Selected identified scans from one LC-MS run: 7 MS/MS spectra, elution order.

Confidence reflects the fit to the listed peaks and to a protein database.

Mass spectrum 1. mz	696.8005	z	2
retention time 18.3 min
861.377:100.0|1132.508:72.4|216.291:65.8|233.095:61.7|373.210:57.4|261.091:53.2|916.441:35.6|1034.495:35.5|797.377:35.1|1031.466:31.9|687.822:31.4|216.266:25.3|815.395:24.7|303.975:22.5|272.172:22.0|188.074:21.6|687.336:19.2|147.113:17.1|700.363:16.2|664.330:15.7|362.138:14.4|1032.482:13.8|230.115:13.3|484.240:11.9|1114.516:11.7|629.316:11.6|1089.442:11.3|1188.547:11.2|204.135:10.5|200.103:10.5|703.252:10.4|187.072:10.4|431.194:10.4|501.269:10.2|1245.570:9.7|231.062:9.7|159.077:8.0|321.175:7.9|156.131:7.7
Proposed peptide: METDTDAQQPEK - almost certain, 99%
Order not fixed by the main ion series: M1-E2, A7-Q8, P10-E11
What each peak is:
1132.508,y10
233.095,a2
373.210,y3
261.091,b2
916.441,y8
797.377,y7-H2O
1031.466,y9
815.395,y7
147.113,y1
700.363,y6
362.138,b3
484.240,y4-NH3
1114.516,y10-H2O
200.103,int AQ
187.072,int DA
501.269,y4
159.077,int DA-CO

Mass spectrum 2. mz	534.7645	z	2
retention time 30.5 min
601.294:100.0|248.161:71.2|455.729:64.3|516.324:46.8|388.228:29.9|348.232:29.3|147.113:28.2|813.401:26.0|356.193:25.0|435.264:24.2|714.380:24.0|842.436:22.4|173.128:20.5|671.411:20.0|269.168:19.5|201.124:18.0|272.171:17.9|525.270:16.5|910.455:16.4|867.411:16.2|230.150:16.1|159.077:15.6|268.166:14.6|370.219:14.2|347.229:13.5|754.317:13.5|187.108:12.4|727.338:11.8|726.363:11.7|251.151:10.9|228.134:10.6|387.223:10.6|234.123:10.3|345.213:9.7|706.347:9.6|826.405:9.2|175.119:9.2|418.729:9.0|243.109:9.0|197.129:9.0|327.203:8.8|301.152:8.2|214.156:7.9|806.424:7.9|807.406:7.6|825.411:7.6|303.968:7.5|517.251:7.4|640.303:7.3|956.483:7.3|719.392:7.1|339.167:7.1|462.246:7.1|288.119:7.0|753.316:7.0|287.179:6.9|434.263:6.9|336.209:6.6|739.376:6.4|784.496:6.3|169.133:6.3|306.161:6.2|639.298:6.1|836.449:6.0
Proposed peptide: SAPSDSLTYK - highly likely, 90%
Order not fixed by the main ion series: S1-A2, D5-Y9
What each peak is:
455.729,y8 2+
147.113,y1
813.401,y7
910.455,y8
159.077,b2
726.363,y6
228.134,a3
Probable second peptide in the scan: INQLPEAER (2+, m/z 535.29): y1 175.119, b3 356.193, y5 601.294, y6 714.380, y7 842.436, y8 956.483

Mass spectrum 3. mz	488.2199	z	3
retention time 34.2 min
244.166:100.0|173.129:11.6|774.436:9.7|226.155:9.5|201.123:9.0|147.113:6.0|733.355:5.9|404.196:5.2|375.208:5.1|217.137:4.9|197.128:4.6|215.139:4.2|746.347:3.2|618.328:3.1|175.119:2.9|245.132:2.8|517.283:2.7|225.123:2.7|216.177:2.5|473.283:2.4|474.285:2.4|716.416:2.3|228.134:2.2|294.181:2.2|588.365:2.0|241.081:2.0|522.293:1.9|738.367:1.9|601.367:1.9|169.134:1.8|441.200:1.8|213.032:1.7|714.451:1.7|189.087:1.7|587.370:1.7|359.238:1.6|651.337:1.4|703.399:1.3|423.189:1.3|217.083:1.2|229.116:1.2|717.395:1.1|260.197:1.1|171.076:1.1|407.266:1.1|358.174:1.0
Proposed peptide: SEHQQDSEDLFK - highly likely, 90%
Order not fixed by the main ion series: S1-E2, H3-D6
What each peak is:
147.113,y1
294.181,y2
522.293,y4
738.367,y6
189.087,a2
651.337,y5
217.083,b2
407.266,y3

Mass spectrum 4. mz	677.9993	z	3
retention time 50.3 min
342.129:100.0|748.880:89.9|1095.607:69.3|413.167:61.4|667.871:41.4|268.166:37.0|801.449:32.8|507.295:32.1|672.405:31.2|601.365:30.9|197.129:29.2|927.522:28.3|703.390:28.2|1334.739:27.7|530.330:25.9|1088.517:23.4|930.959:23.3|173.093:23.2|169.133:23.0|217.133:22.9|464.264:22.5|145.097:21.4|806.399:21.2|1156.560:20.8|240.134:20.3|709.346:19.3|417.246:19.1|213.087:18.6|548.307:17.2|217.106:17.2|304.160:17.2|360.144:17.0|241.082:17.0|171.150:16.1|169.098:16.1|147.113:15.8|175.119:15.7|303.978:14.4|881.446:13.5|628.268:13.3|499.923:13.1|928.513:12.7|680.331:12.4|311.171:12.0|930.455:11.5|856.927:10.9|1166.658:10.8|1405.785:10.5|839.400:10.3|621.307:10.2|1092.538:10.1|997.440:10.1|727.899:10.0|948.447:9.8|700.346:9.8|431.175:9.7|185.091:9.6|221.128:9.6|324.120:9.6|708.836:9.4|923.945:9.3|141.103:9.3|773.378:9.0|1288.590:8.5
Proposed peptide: TAFTDPPERVPEAVC[Carbamidomethyl]SQK - highly likely, 90%
Order not fixed by the main ion series: T1-A2, P7-A13, V14-Q17
What each peak is:
748.880,y13 2+
930.959,y16 2+ M+1
173.093,b2
145.097,a2
806.399,y14 2+
1156.560,y10-NH3
147.113,y1
930.455,y16 2+
856.927,y15 2+
621.307,y5
700.346,y12 2+

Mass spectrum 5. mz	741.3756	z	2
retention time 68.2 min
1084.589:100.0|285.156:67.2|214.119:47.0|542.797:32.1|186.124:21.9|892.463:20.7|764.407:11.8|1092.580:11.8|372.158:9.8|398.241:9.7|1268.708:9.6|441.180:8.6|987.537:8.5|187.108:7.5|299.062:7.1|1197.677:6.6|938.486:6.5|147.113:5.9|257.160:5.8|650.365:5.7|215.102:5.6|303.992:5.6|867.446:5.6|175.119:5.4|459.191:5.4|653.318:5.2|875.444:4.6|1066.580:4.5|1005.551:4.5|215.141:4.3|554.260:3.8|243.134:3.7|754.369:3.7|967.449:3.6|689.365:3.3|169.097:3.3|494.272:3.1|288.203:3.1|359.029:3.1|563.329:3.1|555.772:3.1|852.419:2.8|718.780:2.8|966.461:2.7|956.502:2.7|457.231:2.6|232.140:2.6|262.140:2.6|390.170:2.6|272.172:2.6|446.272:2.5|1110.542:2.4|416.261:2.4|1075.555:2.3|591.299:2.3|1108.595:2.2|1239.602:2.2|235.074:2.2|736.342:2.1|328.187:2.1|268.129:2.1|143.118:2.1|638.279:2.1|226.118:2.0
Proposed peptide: EIM[Oxidation]SLQNSFQLR - almost certain, 99%
Order not fixed by the main ion series: E1-I2
What each peak is:
892.463,y7
764.407,y6
1092.580,y9
372.158,b3-H2O
987.537,y8-H2O
650.365,y5
175.119,y1
459.191,b4-H2O
875.444,y7-NH3
1005.551,y8
215.141,a2
243.134,b2
494.272,y8-H2O 2+
288.203,y2
563.329,y4
390.170,b3
416.261,y3
1075.555,y9-NH3
1239.602,y10
Probable second peptide in the scan: NVALPPETEVTLAK (2+, m/z 741.41): y1 147.113, b2 214.119, b3 285.156, b4 398.241, y10 1084.589, y11 1197.677, y12 1268.708

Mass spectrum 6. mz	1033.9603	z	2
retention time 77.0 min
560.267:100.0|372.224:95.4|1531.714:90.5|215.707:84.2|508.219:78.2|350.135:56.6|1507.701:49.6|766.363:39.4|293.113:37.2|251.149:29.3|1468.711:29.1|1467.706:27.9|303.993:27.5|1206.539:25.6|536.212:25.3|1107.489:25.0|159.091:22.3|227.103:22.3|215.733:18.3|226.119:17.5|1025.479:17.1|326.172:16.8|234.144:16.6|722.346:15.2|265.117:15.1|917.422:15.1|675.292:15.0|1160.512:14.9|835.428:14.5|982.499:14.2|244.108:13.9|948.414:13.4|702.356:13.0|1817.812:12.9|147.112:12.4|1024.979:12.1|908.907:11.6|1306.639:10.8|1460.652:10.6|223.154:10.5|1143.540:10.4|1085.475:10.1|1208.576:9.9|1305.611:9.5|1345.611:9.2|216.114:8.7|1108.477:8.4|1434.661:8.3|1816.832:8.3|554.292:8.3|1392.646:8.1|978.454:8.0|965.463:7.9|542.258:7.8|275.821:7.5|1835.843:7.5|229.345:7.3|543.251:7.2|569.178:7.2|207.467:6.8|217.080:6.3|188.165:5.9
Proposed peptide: YEGWPEVVEM[Oxidation]EGC[Carbamidomethyl]IPQK - almost certain, 99%
Order not fixed by the main ion series: Y1-E2, M10-E11, G12-I14, P15-Q16
What each peak is:
372.224,y3
1531.714,y13
508.219,a4
350.135,b3
766.363,y13 2+
293.113,b2
1468.711,y13-CH4SO M+1
1467.706,y13-CH4SO
1206.539,y10
536.212,b4
1107.489,y9
159.091,immonium W
326.172,int PEV
265.117,a2
702.356,y6
147.112,y1
1305.611,y11
1434.661,y12
978.454,y8

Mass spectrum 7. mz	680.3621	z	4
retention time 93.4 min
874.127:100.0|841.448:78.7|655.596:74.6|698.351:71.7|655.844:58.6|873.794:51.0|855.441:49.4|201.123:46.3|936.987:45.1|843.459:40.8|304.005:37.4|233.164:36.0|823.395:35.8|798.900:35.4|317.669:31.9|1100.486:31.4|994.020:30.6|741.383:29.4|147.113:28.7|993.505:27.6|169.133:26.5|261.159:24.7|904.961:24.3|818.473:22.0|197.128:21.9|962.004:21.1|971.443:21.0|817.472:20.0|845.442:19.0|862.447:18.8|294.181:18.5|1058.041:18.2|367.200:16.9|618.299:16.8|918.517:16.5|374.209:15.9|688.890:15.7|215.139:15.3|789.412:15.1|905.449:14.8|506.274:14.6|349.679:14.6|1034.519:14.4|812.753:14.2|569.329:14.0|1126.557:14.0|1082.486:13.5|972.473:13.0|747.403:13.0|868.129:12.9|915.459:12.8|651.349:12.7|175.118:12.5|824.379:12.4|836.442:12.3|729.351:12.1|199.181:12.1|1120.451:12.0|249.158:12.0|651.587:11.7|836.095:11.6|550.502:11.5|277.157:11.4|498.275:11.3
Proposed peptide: VPSAIHQLYLDSNRIEAIPSGYFK - highly likely, 90%
Order not fixed by the main ion series: S3-Q7, S12-I18, P19-Y22
What each peak is:
874.127,y23 3+ M+1
841.448,y22 3+
655.596,y23 4+
698.351,y6
655.844,y23 4+ M+1
873.794,y23 3+
855.441,y15 2+
936.987,y16 2+
798.900,y14 2+
741.383,y13 2+
147.113,y1
993.505,y17 2+
169.133,a2
197.128,b2
845.442,b15-H2O 2+
294.181,y2
367.200,b7 2+
789.412,b14-NH3 2+
506.274,int PSAIH
349.679,y6 2+
277.157,y2-NH3

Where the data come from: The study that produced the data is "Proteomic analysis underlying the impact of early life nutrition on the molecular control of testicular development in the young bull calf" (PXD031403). The sample derives from Bos taurus. Testis tissue homogenized, digested with PreOmics iST kit; label-free DDA on Q Exactive HF-X with M-Class UPLC, C18 column, 85 min gradient. Sample details: material: testes parenchyma. Protein cleavage by trypsin. How were the ions fragmented? By HCD.